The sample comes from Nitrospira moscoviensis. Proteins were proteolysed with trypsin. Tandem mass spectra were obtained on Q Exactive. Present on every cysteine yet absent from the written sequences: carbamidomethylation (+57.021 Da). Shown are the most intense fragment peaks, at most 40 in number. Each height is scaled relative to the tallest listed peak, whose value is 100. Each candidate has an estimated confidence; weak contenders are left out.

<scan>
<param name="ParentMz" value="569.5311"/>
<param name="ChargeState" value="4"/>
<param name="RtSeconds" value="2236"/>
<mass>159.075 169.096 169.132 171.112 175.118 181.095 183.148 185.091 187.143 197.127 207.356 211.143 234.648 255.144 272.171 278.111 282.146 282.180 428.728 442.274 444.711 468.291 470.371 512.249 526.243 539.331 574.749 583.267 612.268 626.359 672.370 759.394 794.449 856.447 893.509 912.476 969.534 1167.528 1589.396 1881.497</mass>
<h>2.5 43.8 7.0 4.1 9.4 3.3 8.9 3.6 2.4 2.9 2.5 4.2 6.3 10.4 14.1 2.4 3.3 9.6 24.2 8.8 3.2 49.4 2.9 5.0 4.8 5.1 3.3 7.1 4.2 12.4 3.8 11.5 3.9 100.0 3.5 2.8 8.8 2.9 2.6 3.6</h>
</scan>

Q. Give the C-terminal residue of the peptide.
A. That is arginine (R).

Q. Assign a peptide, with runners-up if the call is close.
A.
* SSGKHDIYYNPTTGQSAPVPR (near certain, 99%)

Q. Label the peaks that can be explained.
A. 175.118 -> y1, 272.171 -> y2, 468.291 -> y4, 234.648 -> y4++, 539.331 -> y5, 626.359 -> y6, 912.476 -> y9, 612.268 -> b6, 444.711 -> b8++, 526.243 -> b9++, 583.267 -> b10++, 255.144 -> y2-NH3, 574.749 -> b10-NH3++